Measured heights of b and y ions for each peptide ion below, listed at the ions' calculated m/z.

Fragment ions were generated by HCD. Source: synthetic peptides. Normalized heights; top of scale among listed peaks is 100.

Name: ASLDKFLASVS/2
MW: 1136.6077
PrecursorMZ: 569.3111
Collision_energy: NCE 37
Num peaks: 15
106.050 67 y1
159.076 54 b2
205.118 67 y2
272.160 10 b3
292.150 4 y3
387.187 42 b4
423.740 3 b8 2+
467.256 3 b9 2+
515.282 38 b5
662.351 100 b6
751.435 9 y7
775.435 89 b7
846.472 54 b8
866.462 7 y8
933.504 83 b9

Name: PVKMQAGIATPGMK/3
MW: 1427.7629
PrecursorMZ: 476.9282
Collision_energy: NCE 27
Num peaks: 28
147.113 19 y1
197.128 12 b2
216.617 5 y4 2+
267.141 5 y5 2+
278.153 5 y2
325.223 5 b3
328.183 7 b6 2+
335.175 7 y3
356.694 14 b7 2+
359.202 5 y7 2+
413.236 12 b8 2+
432.228 83 y4
448.755 5 b9 2+
499.279 5 b10 2+
533.275 31 y5
584.323 7 b5
604.312 100 y6
616.828 29 y12 2+
655.360 7 b6
666.362 38 y13 2+
712.381 33 b7
717.396 14 y7
774.418 33 y8
825.465 5 b8
845.455 12 y9
973.514 2 y10
997.550 2 b10
1104.554 5 y11

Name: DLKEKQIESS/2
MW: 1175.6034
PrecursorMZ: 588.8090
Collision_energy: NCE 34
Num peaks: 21
106.050 40 y1
193.082 100 y2
229.118 35 b2
322.124 16 y3
357.213 12 b3
371.708 14 b6 2+
428.250 8 b7 2+
474.753 70 y8 2+
486.256 39 b4
492.772 20 b8 2+
531.295 40 y9 2+
536.288 23 b9 2+
563.267 7 y5
614.351 17 b5
691.362 21 y6
742.409 34 b6
820.405 48 y7
855.493 28 b7
948.500 40 y8
984.536 27 b8
1071.568 4 b9

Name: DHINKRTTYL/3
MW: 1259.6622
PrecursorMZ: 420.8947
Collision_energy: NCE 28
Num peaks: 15
132.102 89 y1
253.093 87 b2
295.165 11 y2
366.177 22 b3
382.712 2 b6 2+
433.236 4 b7 2+
448.253 5 y7 2+
480.220 3 b4
483.759 34 b8 2+
504.795 20 y8 2+
565.291 100 b9 2+
573.325 3 y9 2+
653.362 1 y5
764.416 19 b6
895.500 3 y7

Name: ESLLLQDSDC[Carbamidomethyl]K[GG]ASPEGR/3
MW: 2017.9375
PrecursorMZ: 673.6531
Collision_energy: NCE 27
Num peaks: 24
175.119 4 y1
217.082 11 b2
229.622 7 y4 2+
232.140 12 y2
330.166 23 b3
361.183 6 y3
429.725 10 y7 2+
443.250 11 b4
458.236 56 y4
509.740 11 y8 2+
545.268 51 y5
610.770 16 y10 2+
616.305 51 y6
668.283 32 y11 2+
732.313 50 y12 2+
788.855 100 y13 2+
799.420 18 b7
845.397 38 y14 2+
858.443 14 y7
901.939 17 y15 2+
945.455 16 y16 2+
1018.473 10 y8
1220.532 11 y10
1335.559 9 y11

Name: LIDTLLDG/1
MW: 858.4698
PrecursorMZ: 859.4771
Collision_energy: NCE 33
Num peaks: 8
191.066 3 y2
227.175 49 b2
304.150 7 y3
342.202 33 b3
417.234 2 y4
443.250 100 b4
556.334 31 b5
669.418 3 b6

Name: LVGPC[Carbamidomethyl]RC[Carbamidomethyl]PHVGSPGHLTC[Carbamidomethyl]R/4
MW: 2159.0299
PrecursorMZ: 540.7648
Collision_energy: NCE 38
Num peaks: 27
175.119 33 y1
213.160 25 b2
270.181 3 b3
335.150 6 y2
343.674 32 y5 2+
372.185 5 y6 2+
420.711 44 y7 2+
436.197 88 y3
464.227 6 y8 2+
492.738 4 y9 2+
539.258 25 b9 2+
542.272 15 y10 2+
549.281 100 y4
588.792 6 b10 2+
617.303 9 b11 2+
649.966 17 y17 3+
659.328 6 y12 2+
660.819 12 b12 2+
686.340 23 y5
737.856 22 b14 2+
743.362 30 y6
840.414 57 y7
843.396 4 b7
927.447 18 y8
984.468 80 y9
1077.508 5 b9
1083.536 24 y10

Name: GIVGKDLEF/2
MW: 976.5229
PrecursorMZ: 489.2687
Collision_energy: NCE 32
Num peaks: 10
166.086 100 y1
171.113 47 b2
270.181 7 b3
295.129 5 y2
570.325 11 b6
651.335 7 y5
683.409 8 b7
708.356 50 y6
807.425 48 y7
812.451 12 b8

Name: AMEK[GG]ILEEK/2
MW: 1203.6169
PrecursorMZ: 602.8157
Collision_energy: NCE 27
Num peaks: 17
147.113 18 y1
203.085 35 b2
276.155 41 y2
332.127 8 b3
405.198 40 y3
437.256 3 y6 2+
501.777 37 y7 2+
518.282 49 y4
567.297 46 y8 2+
631.366 48 y5
687.349 21 b5
800.433 25 b6
873.504 49 y6
929.476 20 b7
1002.547 100 y7
1058.519 9 b8
1133.587 3 y8

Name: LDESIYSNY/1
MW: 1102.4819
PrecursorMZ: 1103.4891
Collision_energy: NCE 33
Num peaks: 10
182.081 5 y1
229.118 78 b2
296.124 36 y2
358.161 47 b3
383.156 16 y3
445.193 100 b4
546.219 16 y4
558.277 15 b5
721.340 4 b6
808.372 2 b7

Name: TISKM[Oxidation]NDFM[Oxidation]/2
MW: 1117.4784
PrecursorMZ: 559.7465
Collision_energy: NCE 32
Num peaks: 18
166.053 100 y1
215.139 35 b2
302.171 4 b3
313.122 24 y2
403.689 3 b7 2+
428.149 2 y3
430.266 2 b4
477.223 7 b8 2+
509.223 3 y8 2+
542.192 3 y4
577.301 3 b5
689.227 4 y5
691.344 3 b6
806.371 15 b7
817.322 5 y6
904.354 69 y7
953.440 10 b8
1017.438 1 y8

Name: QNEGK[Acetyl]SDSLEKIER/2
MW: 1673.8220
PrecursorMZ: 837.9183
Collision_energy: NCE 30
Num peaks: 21
175.119 24 y1
243.109 16 b2
304.162 23 y2
372.151 11 b3
417.246 26 y3
429.173 21 b4
538.783 3 y9 2+
545.341 29 y4
599.278 9 b5
623.836 5 y10 2+
652.346 24 y11 2+
674.383 22 y5
716.868 20 y12 2+
773.889 22 y13 2+
787.467 13 y6
874.499 51 y7
989.526 33 y8
1076.558 100 y9
1246.664 15 y10
1303.685 44 y11
1432.728 22 y12